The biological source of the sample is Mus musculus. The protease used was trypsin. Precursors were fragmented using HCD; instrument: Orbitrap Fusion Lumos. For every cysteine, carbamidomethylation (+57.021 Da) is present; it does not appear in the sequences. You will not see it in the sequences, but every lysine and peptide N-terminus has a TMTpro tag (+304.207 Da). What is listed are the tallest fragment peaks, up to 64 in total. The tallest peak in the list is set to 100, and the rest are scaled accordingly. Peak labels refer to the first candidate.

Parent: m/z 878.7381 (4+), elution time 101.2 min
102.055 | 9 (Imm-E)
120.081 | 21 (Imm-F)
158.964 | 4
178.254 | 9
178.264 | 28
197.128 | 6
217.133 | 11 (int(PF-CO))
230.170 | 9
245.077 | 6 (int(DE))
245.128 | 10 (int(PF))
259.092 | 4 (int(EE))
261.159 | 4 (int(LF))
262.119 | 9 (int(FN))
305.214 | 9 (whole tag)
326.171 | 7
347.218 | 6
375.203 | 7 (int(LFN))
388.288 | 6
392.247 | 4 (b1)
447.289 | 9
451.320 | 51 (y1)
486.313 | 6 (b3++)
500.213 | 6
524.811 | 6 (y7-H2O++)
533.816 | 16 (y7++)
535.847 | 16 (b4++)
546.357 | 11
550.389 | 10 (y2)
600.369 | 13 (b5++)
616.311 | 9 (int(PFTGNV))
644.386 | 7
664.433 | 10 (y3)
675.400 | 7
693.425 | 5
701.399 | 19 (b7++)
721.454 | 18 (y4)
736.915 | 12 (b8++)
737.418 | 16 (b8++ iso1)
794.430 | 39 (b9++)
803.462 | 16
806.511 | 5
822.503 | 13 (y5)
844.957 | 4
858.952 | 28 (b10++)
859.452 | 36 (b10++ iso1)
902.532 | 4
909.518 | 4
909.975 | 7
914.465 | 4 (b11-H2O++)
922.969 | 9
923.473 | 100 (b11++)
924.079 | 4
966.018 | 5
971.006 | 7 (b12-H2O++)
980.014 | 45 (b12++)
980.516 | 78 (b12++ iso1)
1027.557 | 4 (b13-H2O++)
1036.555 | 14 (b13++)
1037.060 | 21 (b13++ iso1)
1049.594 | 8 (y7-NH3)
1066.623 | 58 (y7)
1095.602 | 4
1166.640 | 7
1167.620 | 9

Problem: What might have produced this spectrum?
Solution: SKFVESDADEELLFNIPFTGNVK
Confidence in the match: almost certain